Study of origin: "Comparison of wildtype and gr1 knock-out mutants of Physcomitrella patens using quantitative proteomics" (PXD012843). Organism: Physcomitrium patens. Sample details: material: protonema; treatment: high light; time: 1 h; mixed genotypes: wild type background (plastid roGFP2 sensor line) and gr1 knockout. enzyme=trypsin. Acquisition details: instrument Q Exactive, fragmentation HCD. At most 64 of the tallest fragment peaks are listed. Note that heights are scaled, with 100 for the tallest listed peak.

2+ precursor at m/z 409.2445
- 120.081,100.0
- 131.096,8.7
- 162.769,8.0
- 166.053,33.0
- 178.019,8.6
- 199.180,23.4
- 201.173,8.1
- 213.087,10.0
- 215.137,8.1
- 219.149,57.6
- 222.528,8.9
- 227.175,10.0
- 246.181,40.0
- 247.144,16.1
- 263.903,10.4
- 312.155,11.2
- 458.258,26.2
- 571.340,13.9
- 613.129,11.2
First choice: FVLPDVK, probability 95%
Modifications: none; Calculated monoisotopic mass: 816.4745 Da; Protein match: Phosphoribosylaminoimidazole-succinocarboxamide synthase, chloroplastic (LOC112276171, A0A2K1IIP9); Protein positions: 406-412; Measured neutral mass: 816.474 Da
Fragment annotation:
120.081: immonium F
219.149: a2
246.181: y2
458.258: y4
247.144: b2
571.340: y5
312.155: internal PDV
213.087: internal PD